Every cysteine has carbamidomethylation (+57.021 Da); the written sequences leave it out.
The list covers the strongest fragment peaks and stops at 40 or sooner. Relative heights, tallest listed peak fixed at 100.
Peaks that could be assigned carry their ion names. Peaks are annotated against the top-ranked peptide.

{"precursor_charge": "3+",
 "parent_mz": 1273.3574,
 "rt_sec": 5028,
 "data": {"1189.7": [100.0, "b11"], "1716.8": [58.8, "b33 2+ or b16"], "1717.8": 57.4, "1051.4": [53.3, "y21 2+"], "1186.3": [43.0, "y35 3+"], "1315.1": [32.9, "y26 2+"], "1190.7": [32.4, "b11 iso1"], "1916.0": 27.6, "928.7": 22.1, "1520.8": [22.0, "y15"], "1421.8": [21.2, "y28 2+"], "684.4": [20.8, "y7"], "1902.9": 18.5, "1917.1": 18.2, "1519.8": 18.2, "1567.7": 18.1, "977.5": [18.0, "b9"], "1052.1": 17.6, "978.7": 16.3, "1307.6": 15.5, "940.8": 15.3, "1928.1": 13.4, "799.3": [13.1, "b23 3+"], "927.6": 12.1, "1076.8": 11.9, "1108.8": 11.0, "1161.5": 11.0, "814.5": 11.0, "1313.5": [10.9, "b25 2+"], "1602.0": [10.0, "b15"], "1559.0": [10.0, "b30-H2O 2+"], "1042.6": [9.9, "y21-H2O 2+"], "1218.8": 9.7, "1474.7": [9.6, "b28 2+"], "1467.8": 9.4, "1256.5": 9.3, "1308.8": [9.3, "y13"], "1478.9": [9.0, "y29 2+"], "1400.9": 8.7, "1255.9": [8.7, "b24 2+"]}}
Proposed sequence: FDTAGRLTDVIPTTLDGKPVLSPDN[+0.9840]PLLSVPSNPAAK (prob. 0.35); alternatively FDTAGRLTDVIPTTLDGKPVLSPDNPLLSVPSNPAAK at M+1 (prob. 0.10)
Measured neutral mass: 3817.050 Da

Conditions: Bacteroids purified from nodules, proteins acetone-precipitated, reduced, alkylated, digested with trypsin/Lys-C, spiked with Hi3 Phos B standard; nanoACQUITY UPLC 100 min gradient, LTQ-Orbitrap. Conditions of this sample: material: root nodule bacteroids. The protease used was trypsin. Spectra were recorded on LTQ Orbitrap using CID fragmentation. Expect fragment mass errors of up to 0.5 m/z.